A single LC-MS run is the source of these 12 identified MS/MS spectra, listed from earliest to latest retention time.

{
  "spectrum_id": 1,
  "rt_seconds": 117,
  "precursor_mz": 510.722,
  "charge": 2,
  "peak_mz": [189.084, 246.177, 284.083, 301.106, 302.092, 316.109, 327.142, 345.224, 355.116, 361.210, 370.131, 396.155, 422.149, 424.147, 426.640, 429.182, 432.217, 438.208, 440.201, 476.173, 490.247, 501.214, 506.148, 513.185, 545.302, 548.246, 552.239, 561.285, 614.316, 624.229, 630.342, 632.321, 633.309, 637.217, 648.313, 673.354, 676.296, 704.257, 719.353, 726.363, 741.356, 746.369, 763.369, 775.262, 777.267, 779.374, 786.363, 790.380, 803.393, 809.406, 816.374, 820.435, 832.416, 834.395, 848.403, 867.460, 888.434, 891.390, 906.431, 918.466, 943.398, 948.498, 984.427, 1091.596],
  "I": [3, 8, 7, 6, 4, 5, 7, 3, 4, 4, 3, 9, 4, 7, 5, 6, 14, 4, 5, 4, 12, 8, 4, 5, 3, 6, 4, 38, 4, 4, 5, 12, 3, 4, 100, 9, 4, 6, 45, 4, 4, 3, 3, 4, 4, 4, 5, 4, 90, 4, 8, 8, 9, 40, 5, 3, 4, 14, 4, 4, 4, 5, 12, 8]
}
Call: EGDASAEDVK
Probability correct: 0.99
Alternative assignments: n/a
PTMs: none
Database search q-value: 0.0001
Organism: Periconia digitata
Explained peaks: y2 (246.177); b3-H2O (284.083); b3 (302.092); int. AED (316.109); b4-H2O (355.116); y3 (361.210); y4 (490.247); b6-H2O (513.185); y5 (561.285); y6 (648.313); y7 (719.353); b8 (775.262); y8-H2O (816.374); y8 (834.395); y9 (891.390)

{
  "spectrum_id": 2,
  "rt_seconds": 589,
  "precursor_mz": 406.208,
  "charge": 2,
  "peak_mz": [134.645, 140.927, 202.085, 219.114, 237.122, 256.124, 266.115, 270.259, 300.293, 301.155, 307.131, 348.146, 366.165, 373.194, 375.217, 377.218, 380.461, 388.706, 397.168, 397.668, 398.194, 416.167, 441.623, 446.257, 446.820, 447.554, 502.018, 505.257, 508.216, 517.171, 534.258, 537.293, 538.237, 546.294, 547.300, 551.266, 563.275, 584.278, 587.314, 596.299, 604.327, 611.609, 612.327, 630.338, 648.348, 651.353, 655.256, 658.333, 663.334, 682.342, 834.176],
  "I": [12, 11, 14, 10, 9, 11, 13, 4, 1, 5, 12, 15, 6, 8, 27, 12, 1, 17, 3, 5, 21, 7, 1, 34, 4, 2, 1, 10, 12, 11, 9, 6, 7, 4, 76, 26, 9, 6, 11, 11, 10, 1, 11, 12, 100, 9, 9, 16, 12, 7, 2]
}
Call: YTTALDK
Probability correct: 0.95
Alternative assignments: n/a
PTMs: none
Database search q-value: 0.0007
Organism: Periconia digitata
Explained peaks: a2 (237.122); b3-H2O (348.146); b3 (366.165); y3 (375.217); y4 (446.257); y5 (547.300); y6-H2O (630.338); y6 (648.348)

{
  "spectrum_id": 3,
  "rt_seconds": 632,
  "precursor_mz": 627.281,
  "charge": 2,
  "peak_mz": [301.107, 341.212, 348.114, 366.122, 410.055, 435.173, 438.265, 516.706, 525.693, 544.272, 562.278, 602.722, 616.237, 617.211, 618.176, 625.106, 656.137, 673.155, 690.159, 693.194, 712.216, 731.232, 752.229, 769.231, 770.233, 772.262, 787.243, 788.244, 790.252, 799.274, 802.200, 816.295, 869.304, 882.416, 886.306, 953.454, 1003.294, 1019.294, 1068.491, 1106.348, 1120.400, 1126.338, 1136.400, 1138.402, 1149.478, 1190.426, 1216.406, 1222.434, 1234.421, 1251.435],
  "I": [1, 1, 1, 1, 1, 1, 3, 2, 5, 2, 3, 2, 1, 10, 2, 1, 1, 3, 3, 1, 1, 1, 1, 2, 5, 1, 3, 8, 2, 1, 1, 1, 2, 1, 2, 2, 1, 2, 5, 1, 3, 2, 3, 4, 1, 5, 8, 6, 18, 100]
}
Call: NADADDDVPPPK
Probability correct: 0.90
Alternative assignments: n/a
PTMs: none
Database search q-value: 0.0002
Organism: Periconia digitata
Explained peaks: b3 (301.107); y3 (341.212); y4 (438.265); b8-NH3 (799.274); b8 (816.295); y8 (882.416); y9 (953.454); y10 (1068.491)

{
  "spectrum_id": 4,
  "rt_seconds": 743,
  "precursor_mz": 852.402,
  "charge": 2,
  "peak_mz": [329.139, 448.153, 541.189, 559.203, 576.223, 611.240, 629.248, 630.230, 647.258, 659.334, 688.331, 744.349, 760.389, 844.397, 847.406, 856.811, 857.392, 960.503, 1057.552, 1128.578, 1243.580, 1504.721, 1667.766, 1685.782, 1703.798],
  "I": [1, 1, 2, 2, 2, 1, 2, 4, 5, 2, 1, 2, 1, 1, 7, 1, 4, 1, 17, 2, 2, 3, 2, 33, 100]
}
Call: QASSSDAPISTEAQSPK
Probability correct: 0.90
Alternative assignments: n/a
PTMs: none
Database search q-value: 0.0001
Organism: Periconia digitata
Explained peaks: b6-NH3 (559.203); b6 (576.223); b7-H2O (629.248); b7-NH3 (630.230); b7 (647.258); y6 (659.334); y15-NH3++ (744.349); y7 (760.389); y8 (847.406); b9 (857.392); y9 (960.503); y10 (1057.552); y11 (1128.578); y15 (1504.721); prec (1703.798)

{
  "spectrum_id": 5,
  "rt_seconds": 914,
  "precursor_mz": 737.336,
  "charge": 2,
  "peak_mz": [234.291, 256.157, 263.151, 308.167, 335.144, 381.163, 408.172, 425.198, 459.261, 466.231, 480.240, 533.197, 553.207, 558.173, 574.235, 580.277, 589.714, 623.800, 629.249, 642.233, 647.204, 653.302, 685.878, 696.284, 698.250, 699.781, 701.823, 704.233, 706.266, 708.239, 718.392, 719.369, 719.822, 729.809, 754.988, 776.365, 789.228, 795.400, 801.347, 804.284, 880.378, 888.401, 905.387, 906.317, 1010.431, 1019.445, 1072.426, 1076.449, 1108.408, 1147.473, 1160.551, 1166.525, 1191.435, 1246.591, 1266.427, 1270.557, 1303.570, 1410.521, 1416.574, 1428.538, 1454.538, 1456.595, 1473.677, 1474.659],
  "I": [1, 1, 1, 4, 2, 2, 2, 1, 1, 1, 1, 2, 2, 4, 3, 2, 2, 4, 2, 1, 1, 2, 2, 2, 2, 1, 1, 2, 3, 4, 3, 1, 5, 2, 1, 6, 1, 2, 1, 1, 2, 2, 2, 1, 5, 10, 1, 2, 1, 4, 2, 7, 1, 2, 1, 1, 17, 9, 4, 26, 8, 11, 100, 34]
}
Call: AVHFNENMEQVR
Probability correct: 0.90
Alternative assignments: n/a
PTMs: none
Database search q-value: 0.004
Organism: Periconia digitata
Explained peaks: b3 (308.167); y11++ (701.823); y6 (776.365); y8 (1019.445); y9 (1166.525); y10 (1303.570); prec (1473.677)

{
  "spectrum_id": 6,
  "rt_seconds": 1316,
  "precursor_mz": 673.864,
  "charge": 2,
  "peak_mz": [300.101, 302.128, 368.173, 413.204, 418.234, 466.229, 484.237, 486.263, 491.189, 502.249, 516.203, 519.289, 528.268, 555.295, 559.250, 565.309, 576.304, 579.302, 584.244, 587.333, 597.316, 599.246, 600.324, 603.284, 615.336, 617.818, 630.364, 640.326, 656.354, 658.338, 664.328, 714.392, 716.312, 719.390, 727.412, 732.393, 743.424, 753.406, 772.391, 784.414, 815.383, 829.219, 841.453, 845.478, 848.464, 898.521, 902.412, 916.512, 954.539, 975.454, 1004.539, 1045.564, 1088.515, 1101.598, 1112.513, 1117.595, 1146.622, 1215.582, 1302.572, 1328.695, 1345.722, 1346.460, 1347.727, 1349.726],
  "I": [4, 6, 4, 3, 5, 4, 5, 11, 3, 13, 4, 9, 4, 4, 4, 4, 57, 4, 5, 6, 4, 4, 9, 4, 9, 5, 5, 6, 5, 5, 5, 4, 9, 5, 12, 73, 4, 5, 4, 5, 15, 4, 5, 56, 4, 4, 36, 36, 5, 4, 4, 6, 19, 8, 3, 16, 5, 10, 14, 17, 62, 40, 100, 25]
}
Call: LSTEALGVGTATAR
Probability correct: 0.99
Alternative assignments: n/a
PTMs: none
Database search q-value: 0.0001
Organism: Periconia digitata
Explained peaks: b4-H2O (413.204); y4 (418.234); b5-H2O (484.237); b5 (502.249); y5 (519.289); y6 (576.304); b6-H2O (597.316); b6 (615.336); y8-H2O (714.392); y8 (732.393); b8-H2O (753.406); y9 (845.478); y10-H2O (898.521); y10 (916.512); y11 (1045.564); b12 (1101.598); y12 (1146.622)

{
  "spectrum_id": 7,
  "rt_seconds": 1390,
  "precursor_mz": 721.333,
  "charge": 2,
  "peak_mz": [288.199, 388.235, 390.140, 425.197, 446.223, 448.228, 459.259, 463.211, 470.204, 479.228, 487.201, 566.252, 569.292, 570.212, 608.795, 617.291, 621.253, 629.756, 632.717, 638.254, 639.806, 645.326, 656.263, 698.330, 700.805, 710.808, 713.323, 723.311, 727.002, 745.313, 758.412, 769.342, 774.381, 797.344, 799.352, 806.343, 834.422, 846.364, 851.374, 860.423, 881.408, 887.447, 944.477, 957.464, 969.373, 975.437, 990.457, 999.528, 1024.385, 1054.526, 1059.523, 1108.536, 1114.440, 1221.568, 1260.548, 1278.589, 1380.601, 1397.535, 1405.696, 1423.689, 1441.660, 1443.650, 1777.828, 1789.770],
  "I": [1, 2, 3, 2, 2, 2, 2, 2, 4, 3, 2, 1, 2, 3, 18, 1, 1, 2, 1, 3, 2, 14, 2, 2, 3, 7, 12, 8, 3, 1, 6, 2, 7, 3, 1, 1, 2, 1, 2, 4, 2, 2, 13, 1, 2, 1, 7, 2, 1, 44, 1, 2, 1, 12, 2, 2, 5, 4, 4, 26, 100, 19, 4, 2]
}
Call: YGGGYGELGEAVGGR
Probability correct: 0.90
Alternative assignments: n/a
PTMs: none
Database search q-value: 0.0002
Organism: Periconia digitata
Explained peaks: y4 (388.235); y5 (459.259); y14++ (639.806); y7 (645.326); y8 (758.412); a8 (769.342); b8 (797.344); y9 (887.447); y10 (944.477); y13 (1221.568); y14 (1278.589); prec (1441.660)

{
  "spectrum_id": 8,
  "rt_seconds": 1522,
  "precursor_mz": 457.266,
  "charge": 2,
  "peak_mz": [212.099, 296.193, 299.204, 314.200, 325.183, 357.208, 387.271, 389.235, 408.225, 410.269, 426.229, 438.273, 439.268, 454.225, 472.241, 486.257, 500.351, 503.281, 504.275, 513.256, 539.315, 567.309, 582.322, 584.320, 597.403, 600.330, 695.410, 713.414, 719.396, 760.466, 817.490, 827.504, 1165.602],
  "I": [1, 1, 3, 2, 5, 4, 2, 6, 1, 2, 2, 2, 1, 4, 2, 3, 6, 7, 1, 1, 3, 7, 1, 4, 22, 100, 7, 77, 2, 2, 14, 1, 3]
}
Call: SILPNLEK
Probability correct: 0.99
Alternative assignments: n/a
PTMs: none
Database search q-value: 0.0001
Organism: Periconia digitata
Explained peaks: int. PN (212.099); b3-H2O (296.193); b3 (314.200); int. LPN (325.183); y6++ (357.208); y3 (389.235); int. PNLE (454.225); y4-NH3 (486.257); y4 (503.281); y5-H2O (582.322); y5 (600.330); y6-H2O (695.410); y6 (713.414)

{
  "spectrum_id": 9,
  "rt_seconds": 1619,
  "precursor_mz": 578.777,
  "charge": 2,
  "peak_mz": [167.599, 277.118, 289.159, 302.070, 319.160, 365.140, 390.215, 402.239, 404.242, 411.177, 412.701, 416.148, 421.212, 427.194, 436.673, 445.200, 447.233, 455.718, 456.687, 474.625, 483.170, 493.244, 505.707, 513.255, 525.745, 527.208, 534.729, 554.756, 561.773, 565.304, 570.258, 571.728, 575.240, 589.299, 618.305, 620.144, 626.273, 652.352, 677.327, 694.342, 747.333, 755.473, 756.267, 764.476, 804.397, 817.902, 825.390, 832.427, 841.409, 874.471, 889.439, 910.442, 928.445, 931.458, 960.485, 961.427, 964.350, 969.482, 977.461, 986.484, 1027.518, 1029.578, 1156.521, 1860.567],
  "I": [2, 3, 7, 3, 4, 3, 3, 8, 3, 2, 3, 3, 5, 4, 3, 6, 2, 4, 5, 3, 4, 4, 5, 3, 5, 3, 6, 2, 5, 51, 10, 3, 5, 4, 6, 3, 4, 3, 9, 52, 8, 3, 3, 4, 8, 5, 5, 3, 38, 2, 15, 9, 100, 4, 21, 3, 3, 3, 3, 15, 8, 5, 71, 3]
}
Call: EVSFEYLNR
Probability correct: 0.99
Alternative assignments: n/a
PTMs: none
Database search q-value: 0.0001
Organism: Periconia digitata
Explained peaks: int. FE (277.118); y2 (289.159); y3 (402.239); y6-NH3++ (412.701); y6++ (421.212); b4-H2O (445.200); y7-H2O++ (455.718); int. SFEY (527.208); y4 (565.304); prec-NH3++ (570.258); y5-NH3 (677.327); y5 (694.342); y6 (841.409); y7-H2O (910.442); y7 (928.445); y8 (1027.518)

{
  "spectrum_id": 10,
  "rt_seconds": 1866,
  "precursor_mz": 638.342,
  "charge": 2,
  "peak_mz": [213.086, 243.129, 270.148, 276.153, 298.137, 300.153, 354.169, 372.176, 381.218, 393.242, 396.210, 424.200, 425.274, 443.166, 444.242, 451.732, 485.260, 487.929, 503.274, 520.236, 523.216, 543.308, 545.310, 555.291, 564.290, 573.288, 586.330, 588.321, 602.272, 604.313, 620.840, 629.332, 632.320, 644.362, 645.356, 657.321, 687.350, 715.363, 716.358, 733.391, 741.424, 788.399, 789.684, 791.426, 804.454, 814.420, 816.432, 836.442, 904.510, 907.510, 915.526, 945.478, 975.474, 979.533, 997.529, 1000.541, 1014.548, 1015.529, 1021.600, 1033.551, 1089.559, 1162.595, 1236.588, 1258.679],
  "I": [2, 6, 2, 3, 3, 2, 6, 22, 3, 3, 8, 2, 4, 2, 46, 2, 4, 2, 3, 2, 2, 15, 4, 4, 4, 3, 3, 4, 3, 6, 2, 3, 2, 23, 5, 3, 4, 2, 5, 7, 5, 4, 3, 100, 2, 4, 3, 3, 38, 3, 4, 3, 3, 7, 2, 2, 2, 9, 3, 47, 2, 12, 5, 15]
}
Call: LEELFTVPAEK
Probability correct: 0.99
Alternative assignments: n/a
PTMs: none
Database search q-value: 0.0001
Organism: Periconia digitata
Explained peaks: y2 (276.153); int. PAE (298.137); b3-H2O (354.169); b3 (372.176); y4 (444.242); b4 (485.260); y5 (543.308); y10-NH3++ (573.288); prec-H2O++ (629.332); b5 (632.320); y6 (644.362); b6-H2O (715.363); y7 (791.426); b7-H2O (814.420); y8 (904.510); b9 (1000.541); y9-H2O (1015.529); y9 (1033.551); y10 (1162.595)

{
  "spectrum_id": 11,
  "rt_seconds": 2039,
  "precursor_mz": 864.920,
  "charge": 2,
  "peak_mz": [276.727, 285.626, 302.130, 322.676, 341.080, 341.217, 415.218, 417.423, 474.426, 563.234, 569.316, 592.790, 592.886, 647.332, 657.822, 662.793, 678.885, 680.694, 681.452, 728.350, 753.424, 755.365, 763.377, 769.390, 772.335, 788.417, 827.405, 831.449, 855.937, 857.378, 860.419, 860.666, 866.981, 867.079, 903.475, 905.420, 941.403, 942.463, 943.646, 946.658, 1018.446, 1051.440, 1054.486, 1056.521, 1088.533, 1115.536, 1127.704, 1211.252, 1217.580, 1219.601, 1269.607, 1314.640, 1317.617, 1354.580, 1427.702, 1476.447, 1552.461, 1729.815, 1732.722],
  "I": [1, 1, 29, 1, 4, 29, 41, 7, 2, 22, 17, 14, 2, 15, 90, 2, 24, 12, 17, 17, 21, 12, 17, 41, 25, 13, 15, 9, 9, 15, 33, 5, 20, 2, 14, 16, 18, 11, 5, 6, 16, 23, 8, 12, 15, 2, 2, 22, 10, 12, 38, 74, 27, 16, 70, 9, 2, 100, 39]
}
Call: SDVLPYLDGEAPMPPK
Probability correct: 0.90
Alternative assignments: n/a
PTMs: none
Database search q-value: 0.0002
Organism: Periconia digitata
Explained peaks: b3 (302.130); y3 (341.217); b4 (415.218); y5 (569.316); y12++ (657.822); y7 (769.390); b7 (788.417); b9-H2O (942.463); y11 (1217.580); y12 (1314.640); y13 (1427.702)

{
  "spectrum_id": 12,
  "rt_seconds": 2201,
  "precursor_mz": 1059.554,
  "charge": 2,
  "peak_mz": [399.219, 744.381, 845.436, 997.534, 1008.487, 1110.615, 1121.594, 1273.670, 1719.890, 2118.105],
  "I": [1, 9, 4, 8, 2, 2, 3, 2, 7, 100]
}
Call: GIVEPSYVYLPGVPGGDSIAK
Probability correct: 0.90
Alternative assignments: n/a
PTMs: none
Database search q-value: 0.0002
Organism: Periconia digitata
Explained peaks: b4 (399.219); y8 (744.381); b8 (845.436); y11 (997.534); b9 (1008.487); y12 (1110.615); b10 (1121.594); y13 (1273.670); y17 (1719.890); prec (2118.105)

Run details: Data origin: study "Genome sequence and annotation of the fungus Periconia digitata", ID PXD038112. Sample source (organism): Periconia digitata. Sample details: strain: Y3 (CNCM I-4278); material: mycelium. Digestion protease: trypsin. The data come from timsTOF Pro.